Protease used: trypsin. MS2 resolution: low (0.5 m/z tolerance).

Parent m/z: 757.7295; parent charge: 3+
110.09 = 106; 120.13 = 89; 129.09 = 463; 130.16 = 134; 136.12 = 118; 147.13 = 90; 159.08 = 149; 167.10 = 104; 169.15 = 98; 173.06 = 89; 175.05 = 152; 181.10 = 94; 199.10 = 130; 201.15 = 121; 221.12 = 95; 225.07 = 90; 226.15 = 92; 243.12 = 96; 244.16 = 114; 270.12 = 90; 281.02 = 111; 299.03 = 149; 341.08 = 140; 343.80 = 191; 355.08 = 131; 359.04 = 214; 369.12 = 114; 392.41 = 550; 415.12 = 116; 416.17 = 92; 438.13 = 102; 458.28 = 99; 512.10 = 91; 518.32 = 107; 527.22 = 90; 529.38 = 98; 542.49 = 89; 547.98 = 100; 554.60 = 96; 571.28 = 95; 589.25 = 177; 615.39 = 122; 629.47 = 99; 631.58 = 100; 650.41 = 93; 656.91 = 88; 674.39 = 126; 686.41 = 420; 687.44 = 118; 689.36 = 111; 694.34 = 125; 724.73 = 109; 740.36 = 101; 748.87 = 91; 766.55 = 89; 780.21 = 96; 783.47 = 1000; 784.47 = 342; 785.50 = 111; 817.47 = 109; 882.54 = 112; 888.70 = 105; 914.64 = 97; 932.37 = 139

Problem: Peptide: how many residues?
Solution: 21 amino acid residues.

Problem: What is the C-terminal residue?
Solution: That is arginine (R).

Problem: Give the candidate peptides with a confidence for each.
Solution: LSSQLSEEKWNSVPPASAGKR - very high, 99%

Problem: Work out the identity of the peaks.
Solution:
| m/z | ion |
|---|---|
| 159.08 | imm(W) |
| 175.05 | y1 |
| 201.15 | b2 |
| 270.12 | b3-H2O |
| 392.41 | y8^2 |
| 518.32 | y5 |
| 529.38 | b5 |
| 542.49 | y11^2 |
| 589.25 | y6 |
| 686.41 | y7 |
| 687.44 | y7+i |
| 783.47 | y8 |
| 784.47 | y8+i |
| 882.54 | y9 |

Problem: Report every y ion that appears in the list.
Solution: y1, y5, y6, y7, y8, y9 and y11.

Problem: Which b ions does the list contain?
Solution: b2 and b5.